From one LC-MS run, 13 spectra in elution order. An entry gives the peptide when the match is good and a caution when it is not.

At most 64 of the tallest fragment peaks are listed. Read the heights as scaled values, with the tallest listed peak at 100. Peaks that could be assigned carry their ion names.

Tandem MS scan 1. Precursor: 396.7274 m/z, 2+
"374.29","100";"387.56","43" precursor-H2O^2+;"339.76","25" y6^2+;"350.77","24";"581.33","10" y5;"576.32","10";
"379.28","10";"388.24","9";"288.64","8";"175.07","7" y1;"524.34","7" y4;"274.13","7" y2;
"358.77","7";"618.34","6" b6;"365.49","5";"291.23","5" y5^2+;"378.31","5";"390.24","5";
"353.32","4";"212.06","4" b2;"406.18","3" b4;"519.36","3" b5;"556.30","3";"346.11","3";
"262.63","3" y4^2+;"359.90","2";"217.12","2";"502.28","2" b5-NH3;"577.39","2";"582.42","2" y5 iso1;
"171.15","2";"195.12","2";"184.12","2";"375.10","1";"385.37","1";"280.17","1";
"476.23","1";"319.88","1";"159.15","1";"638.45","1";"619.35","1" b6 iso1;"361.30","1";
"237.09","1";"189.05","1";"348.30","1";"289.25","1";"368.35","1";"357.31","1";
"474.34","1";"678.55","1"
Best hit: [+57.0215]-GPGHLVR 75% or something unlisted 25%

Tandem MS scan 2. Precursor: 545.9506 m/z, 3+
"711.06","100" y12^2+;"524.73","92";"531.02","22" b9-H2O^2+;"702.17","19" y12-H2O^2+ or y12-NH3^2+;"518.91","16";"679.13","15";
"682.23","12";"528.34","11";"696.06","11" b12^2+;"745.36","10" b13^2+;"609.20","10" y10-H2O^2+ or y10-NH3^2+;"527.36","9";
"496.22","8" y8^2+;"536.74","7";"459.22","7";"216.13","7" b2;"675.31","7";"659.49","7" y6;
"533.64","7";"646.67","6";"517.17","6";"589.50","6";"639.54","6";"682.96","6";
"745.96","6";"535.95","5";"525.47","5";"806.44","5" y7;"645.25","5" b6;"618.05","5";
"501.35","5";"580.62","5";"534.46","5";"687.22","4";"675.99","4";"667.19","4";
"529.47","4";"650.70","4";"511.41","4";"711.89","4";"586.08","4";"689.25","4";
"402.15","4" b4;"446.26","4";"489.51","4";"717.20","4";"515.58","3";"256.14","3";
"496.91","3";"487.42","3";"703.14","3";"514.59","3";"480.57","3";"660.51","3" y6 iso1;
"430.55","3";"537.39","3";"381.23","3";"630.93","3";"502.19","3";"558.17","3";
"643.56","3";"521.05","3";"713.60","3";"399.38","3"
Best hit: SKADQDK[+57.0215]M[+15.9949]TQALVK 35% or [+57.0215]-SKADQDKM[+15.9949]TQALVK 20% or SKAD[+57.0215]QDKM[+15.9949]TQALVK 10% or something unlisted 35%
These differ only in where the modification sits.

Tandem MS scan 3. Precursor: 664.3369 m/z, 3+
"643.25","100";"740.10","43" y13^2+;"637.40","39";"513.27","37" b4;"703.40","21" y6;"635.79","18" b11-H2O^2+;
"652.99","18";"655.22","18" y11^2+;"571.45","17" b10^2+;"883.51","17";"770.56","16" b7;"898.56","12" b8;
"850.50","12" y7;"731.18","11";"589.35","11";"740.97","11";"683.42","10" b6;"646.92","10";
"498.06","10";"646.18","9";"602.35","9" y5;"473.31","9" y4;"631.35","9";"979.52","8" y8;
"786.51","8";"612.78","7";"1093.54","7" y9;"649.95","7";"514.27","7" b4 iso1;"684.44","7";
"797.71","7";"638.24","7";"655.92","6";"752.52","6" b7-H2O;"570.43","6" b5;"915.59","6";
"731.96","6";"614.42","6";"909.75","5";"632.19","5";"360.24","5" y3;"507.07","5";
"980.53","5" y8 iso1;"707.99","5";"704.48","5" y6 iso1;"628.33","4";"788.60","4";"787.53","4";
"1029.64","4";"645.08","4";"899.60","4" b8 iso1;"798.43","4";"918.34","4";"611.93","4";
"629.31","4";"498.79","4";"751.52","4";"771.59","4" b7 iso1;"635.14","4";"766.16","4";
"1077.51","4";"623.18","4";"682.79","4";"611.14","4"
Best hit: RQIN[+0.9840]GLSKNEM[+15.9949]TELANR 98%
Elemental formula: C80H139N27O30S; Order not shown by the fragments: R1-N4, A15-R17

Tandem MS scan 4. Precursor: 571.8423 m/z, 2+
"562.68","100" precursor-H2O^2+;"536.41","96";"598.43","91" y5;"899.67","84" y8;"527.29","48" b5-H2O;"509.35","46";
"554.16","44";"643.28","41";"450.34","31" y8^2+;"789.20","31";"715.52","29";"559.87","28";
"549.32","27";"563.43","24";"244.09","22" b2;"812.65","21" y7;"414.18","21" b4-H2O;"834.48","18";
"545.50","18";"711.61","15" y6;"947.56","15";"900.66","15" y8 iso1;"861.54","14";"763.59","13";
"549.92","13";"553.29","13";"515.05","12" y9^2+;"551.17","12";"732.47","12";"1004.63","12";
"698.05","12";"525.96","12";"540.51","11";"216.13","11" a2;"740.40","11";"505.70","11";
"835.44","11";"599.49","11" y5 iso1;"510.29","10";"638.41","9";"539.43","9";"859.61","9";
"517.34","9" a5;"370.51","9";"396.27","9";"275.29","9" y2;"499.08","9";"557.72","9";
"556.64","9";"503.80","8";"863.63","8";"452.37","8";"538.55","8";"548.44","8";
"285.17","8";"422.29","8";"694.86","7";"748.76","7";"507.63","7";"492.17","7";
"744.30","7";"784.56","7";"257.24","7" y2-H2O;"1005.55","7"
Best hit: [+57.0215]-GESTIPLIKK 70% or GE[+57.0215]STIPLIKK 10% or something unlisted 20%
These differ only in where the modification sits.

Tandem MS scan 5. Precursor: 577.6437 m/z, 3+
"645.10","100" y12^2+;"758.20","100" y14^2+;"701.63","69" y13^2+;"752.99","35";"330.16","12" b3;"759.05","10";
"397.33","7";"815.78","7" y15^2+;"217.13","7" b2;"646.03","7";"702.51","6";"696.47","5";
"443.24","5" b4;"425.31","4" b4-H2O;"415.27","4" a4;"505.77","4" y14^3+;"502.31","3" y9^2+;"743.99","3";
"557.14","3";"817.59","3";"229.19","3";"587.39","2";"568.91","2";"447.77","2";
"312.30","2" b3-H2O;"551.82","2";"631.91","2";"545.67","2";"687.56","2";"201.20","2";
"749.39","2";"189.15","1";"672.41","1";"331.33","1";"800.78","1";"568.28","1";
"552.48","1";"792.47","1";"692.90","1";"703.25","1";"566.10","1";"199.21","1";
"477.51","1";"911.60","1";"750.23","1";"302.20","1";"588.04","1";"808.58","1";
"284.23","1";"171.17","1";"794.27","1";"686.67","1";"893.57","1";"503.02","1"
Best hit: TDLIN[+0.9840]AVAEQADLTKK 75% or TDLINAVAEQ[+0.9840]ADLTKK 15%
These differ only in where the modification sits.
Protein: DNA-binding protein HU (hup, Q99U17); Location: 4-19; Species: Staphylococcus aureus

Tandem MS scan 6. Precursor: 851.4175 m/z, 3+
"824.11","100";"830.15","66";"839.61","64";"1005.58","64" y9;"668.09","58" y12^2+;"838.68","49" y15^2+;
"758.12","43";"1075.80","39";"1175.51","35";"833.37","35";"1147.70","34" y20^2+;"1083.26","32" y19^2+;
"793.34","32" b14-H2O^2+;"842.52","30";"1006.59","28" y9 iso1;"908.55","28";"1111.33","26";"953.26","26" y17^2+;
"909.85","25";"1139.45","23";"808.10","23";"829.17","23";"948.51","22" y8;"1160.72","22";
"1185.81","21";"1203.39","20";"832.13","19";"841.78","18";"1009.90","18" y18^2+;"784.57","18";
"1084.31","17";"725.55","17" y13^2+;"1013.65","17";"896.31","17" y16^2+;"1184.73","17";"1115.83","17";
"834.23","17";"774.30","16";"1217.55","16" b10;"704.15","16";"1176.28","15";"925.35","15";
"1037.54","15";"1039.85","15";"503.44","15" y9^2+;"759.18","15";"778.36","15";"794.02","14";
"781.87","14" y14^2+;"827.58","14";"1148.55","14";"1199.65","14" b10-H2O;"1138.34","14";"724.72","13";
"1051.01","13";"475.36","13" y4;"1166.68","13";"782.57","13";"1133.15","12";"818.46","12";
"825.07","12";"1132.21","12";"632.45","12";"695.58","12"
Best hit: EKEM[+15.9949]LNDLIDSNKGPFNDNTIK with an M+1 precursor 90%
Elemental formula: C108H175N29O40S; Protein: DAHP synthetase-chorismate mutase (NWMN_1630, A0A0H3K927); Location: 50-71; Species: Staphylococcus aureus; Order not shown by the fragments: E1-K2, S11-K13, P15-D18, N19-K22

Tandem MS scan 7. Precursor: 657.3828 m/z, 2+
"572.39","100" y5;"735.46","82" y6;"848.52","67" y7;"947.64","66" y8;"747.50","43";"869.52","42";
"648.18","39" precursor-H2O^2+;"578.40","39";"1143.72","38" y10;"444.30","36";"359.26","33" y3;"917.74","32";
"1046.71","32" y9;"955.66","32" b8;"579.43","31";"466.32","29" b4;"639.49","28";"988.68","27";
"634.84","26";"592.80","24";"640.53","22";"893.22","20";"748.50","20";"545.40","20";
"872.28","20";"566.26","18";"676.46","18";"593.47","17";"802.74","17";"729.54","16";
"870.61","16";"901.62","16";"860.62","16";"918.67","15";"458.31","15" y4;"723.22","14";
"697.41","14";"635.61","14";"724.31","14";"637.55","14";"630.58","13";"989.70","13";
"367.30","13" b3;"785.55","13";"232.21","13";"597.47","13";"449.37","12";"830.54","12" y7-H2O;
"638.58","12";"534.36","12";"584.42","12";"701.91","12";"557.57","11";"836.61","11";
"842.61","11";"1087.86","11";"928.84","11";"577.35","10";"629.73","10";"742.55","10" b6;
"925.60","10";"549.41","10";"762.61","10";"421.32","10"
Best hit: [+57.0215]-LPVVLYNVPSR 85% or something unlisted 15%
Elemental formula: C61H100N16O16; Protein: 4-hydroxy-tetrahydrodipicolinate synthase (dapA, A6QGU6); Location: 130-140; Species: Staphylococcus aureus; Order not shown by the fragments: P9-R11

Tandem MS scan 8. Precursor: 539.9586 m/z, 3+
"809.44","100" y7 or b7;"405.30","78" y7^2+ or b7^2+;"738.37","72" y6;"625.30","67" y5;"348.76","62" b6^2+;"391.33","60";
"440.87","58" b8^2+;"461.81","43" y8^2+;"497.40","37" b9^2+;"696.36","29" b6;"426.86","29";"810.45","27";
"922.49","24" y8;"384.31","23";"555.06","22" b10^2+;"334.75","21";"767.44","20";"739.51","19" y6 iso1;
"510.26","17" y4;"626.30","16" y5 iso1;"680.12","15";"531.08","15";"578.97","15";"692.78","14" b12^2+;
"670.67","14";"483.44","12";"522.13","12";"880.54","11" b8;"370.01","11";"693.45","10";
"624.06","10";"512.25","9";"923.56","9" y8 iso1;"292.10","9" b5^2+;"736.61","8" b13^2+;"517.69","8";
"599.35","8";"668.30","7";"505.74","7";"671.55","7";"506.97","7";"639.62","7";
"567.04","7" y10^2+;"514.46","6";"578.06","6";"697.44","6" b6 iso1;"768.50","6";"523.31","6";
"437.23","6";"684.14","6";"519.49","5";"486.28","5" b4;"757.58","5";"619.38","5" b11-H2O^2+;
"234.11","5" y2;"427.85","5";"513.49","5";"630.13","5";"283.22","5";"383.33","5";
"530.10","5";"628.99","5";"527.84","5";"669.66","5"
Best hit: M[+15.9949]KD[-18.0106]LPIIALDFESK 85% or something unlisted 15%
Elemental formula: C74H120N16O22S; Protein: Orotidine 5'-phosphate decarboxylase (pyrF, A6QGA5); Location: 1-14; Species: Staphylococcus aureus; Order not shown by the fragments: M1-L4, I7-A8, F11-E12

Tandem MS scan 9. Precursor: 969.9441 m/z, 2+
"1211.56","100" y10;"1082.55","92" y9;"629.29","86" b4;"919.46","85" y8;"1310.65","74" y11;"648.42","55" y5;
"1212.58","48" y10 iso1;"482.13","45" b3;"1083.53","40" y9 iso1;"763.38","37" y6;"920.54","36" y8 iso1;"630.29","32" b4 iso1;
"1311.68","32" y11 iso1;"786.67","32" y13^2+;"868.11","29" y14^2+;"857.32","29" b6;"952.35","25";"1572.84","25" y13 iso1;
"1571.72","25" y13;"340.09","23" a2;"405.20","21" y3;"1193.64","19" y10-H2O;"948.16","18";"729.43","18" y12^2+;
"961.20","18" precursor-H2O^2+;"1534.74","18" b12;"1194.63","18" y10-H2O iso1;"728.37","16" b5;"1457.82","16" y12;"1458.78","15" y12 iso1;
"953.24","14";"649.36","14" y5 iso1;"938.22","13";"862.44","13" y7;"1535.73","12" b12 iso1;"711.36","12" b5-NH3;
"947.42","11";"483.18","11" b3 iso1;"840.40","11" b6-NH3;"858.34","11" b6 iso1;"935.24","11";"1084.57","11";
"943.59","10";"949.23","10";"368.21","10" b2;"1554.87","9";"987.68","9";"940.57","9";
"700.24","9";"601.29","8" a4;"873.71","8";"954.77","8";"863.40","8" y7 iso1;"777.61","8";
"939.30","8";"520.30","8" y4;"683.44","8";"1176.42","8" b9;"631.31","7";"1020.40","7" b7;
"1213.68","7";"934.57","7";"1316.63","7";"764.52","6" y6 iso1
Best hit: [+57.0215]-FYNFVEYGVDKDTER 90%
Elemental formula: C88H123N21O29; Protein: Serine hydroxymethyltransferase (glyA, A6QIV7); Location: 135-149; Species: Staphylococcus aureus; Order not shown by the fragments: T13-R15

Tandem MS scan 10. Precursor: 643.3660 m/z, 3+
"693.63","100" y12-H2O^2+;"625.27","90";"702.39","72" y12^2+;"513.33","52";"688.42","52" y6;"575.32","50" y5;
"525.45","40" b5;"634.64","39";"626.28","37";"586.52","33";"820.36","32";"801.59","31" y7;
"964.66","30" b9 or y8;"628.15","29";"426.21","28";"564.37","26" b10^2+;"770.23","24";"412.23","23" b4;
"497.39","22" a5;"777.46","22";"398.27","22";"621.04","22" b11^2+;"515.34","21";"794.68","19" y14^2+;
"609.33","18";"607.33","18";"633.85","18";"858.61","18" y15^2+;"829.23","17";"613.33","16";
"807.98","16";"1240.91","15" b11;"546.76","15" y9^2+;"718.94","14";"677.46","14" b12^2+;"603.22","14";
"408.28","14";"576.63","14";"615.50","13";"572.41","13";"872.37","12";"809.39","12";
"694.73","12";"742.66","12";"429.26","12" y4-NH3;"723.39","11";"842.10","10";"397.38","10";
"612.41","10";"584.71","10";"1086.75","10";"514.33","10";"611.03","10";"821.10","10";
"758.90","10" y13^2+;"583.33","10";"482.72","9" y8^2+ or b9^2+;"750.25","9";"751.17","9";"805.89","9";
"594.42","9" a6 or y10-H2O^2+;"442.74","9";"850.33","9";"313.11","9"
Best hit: IVQALPTIQYIIEQGGK[+57.0215] 35% or IVQALPTIQYIIE[+57.0215]QGGK 30% or something unlisted 35%
These differ only in where the modification sits.

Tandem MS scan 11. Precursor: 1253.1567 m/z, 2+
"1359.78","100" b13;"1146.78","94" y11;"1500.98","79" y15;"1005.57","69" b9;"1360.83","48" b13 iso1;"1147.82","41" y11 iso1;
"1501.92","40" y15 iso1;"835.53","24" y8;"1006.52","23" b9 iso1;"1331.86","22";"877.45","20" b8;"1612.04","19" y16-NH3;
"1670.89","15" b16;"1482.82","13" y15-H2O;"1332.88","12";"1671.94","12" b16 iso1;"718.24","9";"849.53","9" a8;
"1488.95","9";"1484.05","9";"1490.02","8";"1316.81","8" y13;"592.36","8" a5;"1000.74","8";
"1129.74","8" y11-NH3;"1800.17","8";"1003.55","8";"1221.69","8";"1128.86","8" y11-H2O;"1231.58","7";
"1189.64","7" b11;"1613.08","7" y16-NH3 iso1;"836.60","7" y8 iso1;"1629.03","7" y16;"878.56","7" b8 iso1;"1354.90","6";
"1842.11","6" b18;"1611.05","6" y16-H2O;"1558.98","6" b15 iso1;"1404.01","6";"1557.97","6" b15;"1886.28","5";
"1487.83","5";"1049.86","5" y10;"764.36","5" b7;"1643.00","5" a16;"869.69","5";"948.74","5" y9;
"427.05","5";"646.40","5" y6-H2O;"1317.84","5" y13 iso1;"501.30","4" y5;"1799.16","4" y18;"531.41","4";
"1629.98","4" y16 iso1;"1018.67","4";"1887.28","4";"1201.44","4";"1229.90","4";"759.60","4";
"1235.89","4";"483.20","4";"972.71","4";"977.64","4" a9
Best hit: M[+15.9949]ET[-18.0106]LFSGIQPSGIPTIGNYIGALK 35% or M[+15.9949]E[-18.0106]TLFSGIQPSGIPTIGNYIGALK 35% or M[+15.9949]ETLFS[-18.0106]GIQPSGIPTIGNYIGALK 15%
These differ only in where the modification sits.
Protein: Tryptophan--tRNA ligase (trpS, P67592); Location: 1-24; Species: Staphylococcus aureus

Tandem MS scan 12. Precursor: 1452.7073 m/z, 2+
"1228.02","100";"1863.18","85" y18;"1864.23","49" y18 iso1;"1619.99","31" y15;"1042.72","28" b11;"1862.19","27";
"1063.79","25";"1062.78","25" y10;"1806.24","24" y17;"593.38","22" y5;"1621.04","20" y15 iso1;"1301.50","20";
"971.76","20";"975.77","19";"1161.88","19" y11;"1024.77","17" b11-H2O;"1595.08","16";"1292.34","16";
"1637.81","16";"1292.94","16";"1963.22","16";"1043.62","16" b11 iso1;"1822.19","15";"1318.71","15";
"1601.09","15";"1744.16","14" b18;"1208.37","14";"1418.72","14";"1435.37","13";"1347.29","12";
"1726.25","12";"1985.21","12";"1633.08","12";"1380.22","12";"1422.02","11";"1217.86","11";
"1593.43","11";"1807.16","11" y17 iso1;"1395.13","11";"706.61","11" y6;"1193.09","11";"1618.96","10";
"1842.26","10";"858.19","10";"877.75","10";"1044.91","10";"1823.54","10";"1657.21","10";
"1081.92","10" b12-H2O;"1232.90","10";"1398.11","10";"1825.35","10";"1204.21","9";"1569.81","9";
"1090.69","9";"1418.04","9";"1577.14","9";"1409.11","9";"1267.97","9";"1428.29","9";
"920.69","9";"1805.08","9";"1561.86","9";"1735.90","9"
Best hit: GVSVEAELGTVGGQ[+0.9840]EDDVVADGIIYADPK 30% or GVSVEAELGTVGGQEDDVVADGIIYADPK with an M+1 precursor 20% or something unlisted 50%
Either deamidation, or the instrument picked a heavier isotope.

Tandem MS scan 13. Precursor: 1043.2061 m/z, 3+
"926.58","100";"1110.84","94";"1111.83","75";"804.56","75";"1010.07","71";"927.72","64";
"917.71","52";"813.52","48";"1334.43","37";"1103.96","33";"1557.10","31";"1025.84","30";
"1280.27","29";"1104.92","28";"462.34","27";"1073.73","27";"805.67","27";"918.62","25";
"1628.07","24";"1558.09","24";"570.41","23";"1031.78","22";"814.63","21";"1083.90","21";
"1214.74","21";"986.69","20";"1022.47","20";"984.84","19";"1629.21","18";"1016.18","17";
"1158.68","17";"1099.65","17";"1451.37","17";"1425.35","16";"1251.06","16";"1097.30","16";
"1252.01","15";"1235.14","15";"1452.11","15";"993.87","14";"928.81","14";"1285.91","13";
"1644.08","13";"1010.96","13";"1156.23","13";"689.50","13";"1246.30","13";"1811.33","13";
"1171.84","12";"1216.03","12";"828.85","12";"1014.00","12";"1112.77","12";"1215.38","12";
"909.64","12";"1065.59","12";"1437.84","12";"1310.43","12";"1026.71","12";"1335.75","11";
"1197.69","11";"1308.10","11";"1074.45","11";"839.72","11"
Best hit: unidentified

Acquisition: Sample organism: Staphylococcus aureus subsp. aureus str. Newman. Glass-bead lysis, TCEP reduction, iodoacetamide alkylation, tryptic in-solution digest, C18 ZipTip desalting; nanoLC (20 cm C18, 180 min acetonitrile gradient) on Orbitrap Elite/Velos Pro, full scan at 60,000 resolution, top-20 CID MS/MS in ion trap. Recorded for this sample: strain: Newman; material: cells; medium: chemically defined medium without methionine; treatment: methionine addition after methionine deprivation; dose: 10 mM methionine; time: 60 min after methionine addition; method: Orbitrap Elite, label-free. Enzymatic digestion was performed using trypsin. Fragmentation = CID. Fragment masses are of low resolution, good to about 0.5 m/z.